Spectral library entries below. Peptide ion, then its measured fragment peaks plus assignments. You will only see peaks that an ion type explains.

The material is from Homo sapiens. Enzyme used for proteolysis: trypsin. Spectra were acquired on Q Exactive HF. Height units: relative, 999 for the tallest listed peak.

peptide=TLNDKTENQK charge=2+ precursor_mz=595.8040
101.071	70	Imm-Q
129.102	198	y1-H2O
130.087	60	y1-NH3
147.113	86	y1
187.144	999	a2
215.139	189	b2
230.077	27	int ND
257.160	27	y2-H2O
258.145	62	y2-NH3
329.182	27	b3
358.172	23	int NDK
372.189	24	y3-NH3
389.214	77	y3
431.718	40	y7^2+
444.211	23	b4
480.227	59	y8-NH3^2+
488.738	141	y8^2+
518.257	49	y4
545.280	62	y9^2+
587.296	51	parent-NH3^2+
601.292	22	y5-H2O
602.281	26	y5-NH3
619.304	156	y5
747.400	101	y6
802.388	25	b7
845.405	27	y7-NH3
862.428	88	y7
959.444	100	y8-NH3
976.468	230	y8
Certainty: high, 99%

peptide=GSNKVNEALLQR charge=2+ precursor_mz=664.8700
175.118	322	y1
243.144	84	int NK
416.266	88	y3
468.254	79	b5-H2O
486.265	134	b5
529.352	76	y4
535.821	118	y9^2+
600.378	255	y5
656.349	243	parent-NH3^2+
729.419	75	y6
826.453	105	y7-NH3
843.472	999	y7
942.531	737	y8
Certainty: high, 99%